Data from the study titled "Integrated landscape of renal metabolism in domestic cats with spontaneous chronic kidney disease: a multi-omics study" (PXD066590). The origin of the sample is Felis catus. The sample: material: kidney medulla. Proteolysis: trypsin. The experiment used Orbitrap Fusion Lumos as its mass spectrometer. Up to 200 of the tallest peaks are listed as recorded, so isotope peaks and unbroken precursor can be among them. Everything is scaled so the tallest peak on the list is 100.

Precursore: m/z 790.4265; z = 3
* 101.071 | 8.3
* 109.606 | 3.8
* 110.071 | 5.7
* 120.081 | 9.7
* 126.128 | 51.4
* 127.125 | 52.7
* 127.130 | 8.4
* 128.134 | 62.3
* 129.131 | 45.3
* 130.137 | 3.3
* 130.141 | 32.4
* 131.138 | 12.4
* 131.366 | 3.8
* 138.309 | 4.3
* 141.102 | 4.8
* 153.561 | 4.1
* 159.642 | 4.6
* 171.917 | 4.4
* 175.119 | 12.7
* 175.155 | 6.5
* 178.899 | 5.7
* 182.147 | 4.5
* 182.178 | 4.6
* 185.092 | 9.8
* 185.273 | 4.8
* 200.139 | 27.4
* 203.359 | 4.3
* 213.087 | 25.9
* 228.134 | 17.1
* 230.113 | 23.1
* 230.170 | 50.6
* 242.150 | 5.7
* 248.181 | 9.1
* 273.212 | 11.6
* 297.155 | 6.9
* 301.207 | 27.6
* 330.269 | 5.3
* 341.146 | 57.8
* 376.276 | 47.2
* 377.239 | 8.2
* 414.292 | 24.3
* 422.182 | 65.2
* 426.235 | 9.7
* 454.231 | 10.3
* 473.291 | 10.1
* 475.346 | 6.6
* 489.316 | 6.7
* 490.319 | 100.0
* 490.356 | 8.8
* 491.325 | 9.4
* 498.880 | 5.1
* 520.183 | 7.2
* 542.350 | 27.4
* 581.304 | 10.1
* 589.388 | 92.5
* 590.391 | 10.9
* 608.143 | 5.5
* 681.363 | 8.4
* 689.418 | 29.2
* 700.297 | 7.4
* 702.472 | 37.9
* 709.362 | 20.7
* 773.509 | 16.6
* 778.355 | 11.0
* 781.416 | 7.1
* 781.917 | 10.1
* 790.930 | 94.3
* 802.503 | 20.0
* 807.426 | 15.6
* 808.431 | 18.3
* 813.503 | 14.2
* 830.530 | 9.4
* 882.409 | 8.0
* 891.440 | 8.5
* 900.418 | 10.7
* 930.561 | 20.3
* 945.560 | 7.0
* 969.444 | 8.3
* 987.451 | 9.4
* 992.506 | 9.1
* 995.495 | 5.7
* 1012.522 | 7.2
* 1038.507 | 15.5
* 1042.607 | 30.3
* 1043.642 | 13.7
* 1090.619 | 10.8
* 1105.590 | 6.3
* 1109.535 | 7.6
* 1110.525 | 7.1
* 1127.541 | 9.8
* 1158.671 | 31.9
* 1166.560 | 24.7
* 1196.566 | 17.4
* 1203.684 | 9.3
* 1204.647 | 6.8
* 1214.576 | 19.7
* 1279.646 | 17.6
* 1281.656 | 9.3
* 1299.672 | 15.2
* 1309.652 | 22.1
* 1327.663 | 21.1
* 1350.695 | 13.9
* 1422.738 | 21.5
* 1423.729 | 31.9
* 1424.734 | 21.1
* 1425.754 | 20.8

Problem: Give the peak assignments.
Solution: 376.276: y1+ +K[TMT6plex], 490.319: y2+ +N, 589.388: y3+ +V, 702.472: y4+ +L, 830.530: y5+ +Q, 945.560: y6+ +D, 1042.607: y7+ +P, 228.134: b2+ +NL, 709.362: b7+, 808.431: b8+ +V, 1012.522: b10+ +GF, 1127.541: b11+ +D, 1214.576: b12+ +S, 1327.663: b13+ +L, 813.503: y5-NH3+, 297.155: b3-H2O+, 995.495: b10-NH3+, 1109.535: b11-H2O+, 1110.525: b11-NH3+, 1196.566: b12-H2O+, 1309.652: b13-H2O+, 200.139: a2+, 681.363: a7+, 1299.672: a13+, 341.146: internal PDQ, 454.231: internal LPDQ, 101.071: Imm-Q, 110.071: Imm-H, 120.081: Imm-F, 230.170: cleaved tag, 126.128: tag reporter, 127.125: tag reporter, 127.130: tag reporter, 128.134: tag reporter, 129.131: tag reporter, 130.137: tag reporter, 130.141: tag reporter, 131.138: tag reporter, 491.325: y2+ 13C, 590.391: y3+ 13C

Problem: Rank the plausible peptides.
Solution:
- NLSLSGHVGFDSLPDQLVNK[TMT6plex]: confident, 99%

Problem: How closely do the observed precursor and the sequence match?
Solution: Calculated m/z 790.4269 implies an error of -0.5 ppm.

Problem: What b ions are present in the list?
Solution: b2, b7, b8, b10, b11, b12 and b13.